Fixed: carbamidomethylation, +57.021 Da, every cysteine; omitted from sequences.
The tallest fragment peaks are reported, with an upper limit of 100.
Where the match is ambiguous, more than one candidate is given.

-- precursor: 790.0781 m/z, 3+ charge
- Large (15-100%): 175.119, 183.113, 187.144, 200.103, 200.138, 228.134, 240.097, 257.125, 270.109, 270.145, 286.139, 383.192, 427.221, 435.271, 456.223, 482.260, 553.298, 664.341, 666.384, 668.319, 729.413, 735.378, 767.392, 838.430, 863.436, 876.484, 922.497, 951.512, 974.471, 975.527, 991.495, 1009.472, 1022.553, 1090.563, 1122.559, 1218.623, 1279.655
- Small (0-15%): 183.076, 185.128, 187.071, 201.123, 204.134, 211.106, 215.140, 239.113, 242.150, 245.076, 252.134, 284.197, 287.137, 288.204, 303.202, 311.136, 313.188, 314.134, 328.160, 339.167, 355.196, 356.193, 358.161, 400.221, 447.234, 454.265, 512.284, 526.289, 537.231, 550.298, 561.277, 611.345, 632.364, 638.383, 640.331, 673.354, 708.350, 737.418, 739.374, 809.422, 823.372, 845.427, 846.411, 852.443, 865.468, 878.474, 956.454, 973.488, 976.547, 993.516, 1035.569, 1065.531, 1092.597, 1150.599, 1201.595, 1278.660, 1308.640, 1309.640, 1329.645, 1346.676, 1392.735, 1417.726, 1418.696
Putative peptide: VGEPGDLVALAQQVQQANDFIR
Conf.: 99%
Competing matches: none
PTMs: none | Molecular formula: C103H166N30O34 | Explained intensity: 56% | Bond coverage: 17 of 21 | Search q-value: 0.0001 | Order taken from the database: V1-E3, G5-L7
Peak annotations:
  991.495 y8
  735.378 y6
  863.436 y7
  1090.563 y9
  974.471 y8-NH3
  175.119 y1
  838.430 b9
  435.271 y3
  664.341 y5
  270.109 internal PGD
  200.103 internal AQ
  257.125 internal QQ
  482.260 internal PGDLV
  951.512 b10
  767.392 b8
  383.192 b4
  1218.623 y10
  286.139 b3
  553.298 internal PGDLVA
  228.134 internal QV
  1022.553 b11
  200.138 internal QV-CO
  668.319 b7
  846.411 y7-NH3
  328.160 internal AQQ
  288.204 y2
  550.298 y4
  973.488 y8-H2O
  993.516 y18^2
  185.128 internal AL
  1417.726 y12
  1201.595 y10-NH3
  356.193 internal QQV
  355.196 a4
  1278.660 b13
  845.427 y7-H2O
  1150.599 b12
  187.071 internal GE
  313.188 internal LAQ
  284.197 internal LVA
  1346.676 y11
  537.231 b6-H2O
  640.331 a7
  1329.645 y11-NH3

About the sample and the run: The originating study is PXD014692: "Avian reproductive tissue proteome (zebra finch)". The sample material stems from Taeniopygia guttata. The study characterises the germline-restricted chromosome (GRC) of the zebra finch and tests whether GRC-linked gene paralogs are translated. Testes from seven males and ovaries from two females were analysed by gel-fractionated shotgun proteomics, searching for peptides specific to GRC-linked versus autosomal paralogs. Recorded for this sample: run type: fraction series; extract: RIPA buffer protein extract, SDS-PAGE in-gel tryptic digest. The proteins were cleaved with trypsin. Peptides were fragmented with HCD and the spectra were recorded on Q Exactive.